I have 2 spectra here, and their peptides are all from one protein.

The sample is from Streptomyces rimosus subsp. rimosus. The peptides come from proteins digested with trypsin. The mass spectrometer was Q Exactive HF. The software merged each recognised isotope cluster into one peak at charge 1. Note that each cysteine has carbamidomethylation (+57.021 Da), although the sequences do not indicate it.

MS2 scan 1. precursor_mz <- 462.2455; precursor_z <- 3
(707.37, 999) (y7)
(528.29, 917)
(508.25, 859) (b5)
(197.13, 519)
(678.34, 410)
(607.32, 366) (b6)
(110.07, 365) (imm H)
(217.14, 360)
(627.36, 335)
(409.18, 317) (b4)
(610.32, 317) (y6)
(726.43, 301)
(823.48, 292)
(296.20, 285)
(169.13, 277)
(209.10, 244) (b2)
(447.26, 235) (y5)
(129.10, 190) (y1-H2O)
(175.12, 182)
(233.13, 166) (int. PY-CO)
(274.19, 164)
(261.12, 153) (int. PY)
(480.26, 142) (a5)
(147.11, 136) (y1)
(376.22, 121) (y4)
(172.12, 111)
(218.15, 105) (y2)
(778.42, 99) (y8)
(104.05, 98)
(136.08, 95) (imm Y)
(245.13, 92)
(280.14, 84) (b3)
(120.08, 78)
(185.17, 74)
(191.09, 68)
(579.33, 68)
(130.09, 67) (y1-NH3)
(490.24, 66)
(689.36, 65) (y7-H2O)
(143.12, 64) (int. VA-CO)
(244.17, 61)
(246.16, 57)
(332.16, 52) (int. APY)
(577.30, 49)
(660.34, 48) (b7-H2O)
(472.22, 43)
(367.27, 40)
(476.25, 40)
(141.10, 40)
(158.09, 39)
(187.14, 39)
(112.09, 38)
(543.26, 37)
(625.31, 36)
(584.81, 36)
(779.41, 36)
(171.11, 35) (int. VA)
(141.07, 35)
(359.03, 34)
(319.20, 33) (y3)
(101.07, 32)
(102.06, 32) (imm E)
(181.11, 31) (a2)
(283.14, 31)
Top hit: HAAEVVAPYAGTAK
Confidence in the match: 99%
Not ruled out: none close

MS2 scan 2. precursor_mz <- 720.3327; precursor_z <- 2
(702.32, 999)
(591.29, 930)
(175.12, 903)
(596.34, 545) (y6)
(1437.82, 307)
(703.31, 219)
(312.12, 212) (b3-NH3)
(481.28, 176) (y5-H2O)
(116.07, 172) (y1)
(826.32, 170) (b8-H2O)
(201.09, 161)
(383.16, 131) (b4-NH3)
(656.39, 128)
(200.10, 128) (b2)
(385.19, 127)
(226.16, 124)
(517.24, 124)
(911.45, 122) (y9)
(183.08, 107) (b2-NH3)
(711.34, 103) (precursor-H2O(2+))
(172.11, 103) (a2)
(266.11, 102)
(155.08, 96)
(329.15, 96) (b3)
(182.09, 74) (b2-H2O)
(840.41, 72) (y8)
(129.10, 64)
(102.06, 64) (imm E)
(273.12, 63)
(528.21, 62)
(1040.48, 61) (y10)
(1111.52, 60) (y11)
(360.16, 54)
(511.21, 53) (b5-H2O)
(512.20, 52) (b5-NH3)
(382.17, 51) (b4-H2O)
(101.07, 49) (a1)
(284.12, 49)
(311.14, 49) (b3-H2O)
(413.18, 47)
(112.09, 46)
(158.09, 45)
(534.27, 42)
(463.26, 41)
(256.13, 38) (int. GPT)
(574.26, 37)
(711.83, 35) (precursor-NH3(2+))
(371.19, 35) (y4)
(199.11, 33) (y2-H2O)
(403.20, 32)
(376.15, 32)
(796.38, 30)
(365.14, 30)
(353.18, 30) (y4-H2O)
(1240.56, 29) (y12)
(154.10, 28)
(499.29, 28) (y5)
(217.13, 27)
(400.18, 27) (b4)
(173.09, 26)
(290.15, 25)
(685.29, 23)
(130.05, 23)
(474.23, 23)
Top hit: QAEAEAEDPKGPTP
Confidence in the match: 99%
Not ruled out: none close

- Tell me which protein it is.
  Transcriptional regulator (SRIMR7_19790, A0ABY3Z3Q5).

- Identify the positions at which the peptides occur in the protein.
  HAAEVVAPYAGTAK (20-33), QAEAEAEDPKGPTP (222-235).

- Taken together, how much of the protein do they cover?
  In residues: 28 of 235, or 12%.